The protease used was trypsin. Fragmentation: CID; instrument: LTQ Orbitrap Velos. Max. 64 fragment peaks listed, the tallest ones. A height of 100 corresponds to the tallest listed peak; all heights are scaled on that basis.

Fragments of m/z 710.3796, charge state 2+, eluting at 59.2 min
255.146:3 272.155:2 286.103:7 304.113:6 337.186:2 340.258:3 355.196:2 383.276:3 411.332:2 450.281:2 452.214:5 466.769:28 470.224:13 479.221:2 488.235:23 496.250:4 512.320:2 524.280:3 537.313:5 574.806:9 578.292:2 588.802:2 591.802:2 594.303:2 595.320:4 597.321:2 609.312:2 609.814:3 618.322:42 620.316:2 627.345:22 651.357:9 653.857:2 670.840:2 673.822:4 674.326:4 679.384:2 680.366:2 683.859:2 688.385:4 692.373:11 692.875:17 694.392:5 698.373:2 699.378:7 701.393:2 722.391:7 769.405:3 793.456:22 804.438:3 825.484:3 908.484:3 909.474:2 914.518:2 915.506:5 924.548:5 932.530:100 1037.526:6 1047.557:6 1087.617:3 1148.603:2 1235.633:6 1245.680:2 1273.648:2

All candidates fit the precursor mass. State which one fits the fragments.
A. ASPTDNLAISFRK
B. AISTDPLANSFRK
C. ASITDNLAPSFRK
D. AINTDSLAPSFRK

Best fit: B
Matched b and y ions by option: 3 for A, 16 for B, 11 for C and 5 for D.

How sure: 0.99
Fragment annotation: 450.281 -> y3 +FRK; 537.313 -> y4 +S; 651.357 -> y5 +N; 722.391 -> y6 +A; 932.530 -> y8 +PL; 466.769 -> y8++; 1047.557 -> y9 +D; 524.280 -> y9++; 1148.603 -> y10 +T; 574.806 -> y10++; 1235.633 -> y11 +S; 618.322 -> y11++; 488.235 -> b5; 698.373 -> b7 +PL; 769.405 -> b8 +A; 1273.648 -> b12; 914.518 -> y8-H2O; 915.506 -> y8-NH3; 609.312 -> y11-H2O++; 609.814 -> y11-NH3++; 355.196 -> b4-H2O; 470.224 -> b5-H2O; 680.366 -> b7-H2O; 286.103 -> int(STD-H2O); 304.113 -> int(STD)